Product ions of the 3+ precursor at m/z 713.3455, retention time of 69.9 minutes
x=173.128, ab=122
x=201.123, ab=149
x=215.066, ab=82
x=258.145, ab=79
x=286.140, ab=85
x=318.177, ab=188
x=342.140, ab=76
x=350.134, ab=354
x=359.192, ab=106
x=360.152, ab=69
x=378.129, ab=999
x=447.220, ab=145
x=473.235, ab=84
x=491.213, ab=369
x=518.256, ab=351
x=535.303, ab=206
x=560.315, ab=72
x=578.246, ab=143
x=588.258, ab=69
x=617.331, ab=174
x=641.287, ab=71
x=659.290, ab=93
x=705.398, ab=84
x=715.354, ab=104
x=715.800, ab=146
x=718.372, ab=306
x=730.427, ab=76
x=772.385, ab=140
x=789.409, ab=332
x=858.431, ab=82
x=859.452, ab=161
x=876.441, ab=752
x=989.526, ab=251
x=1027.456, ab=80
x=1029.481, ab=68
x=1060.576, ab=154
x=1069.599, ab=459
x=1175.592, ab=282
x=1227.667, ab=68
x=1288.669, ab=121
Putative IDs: {"[+27.9949]-GEYLSGSQLDALSATVAEGNK": "strong"}
Modified residues: formylation on the N-terminus
Formula: C90H144N24O36
Theoretical neutral mass: 2137.0175 Da
Matched intensity: 72%
Bonds covered: 14 of 20
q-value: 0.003
Species: Synechocystis sp.
Neutral mass: 2137.015 Da
Identified fragments:
- y3, 318.177
- y4, 447.220
- y5, 518.256
- y6, 617.331
- y7, 718.372
- y8, 789.409
- y9, 876.441
- y10, 989.526
- y12, 1175.592
- y13, 1288.669
- b2, 215.066
- b3, 378.129
- b4, 491.213
- b5, 578.246
- y8-NH3, 772.385
- y9-H2O, 858.431
- a3, 350.134
- int(LS-CO), 173.128
- int(LS), 201.123
- int(LSG), 258.145
- int(SATV), 359.192
- int(SGSQ), 360.152

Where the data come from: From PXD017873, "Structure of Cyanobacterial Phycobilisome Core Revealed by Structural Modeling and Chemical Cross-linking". Organism: Synechocystis sp. PCC 6803 substr. GT-S. Sample conditions: treatment: BS3 chemical cross-linking. Proteolysis: trypsin. Data acquired on Q Exactive HF.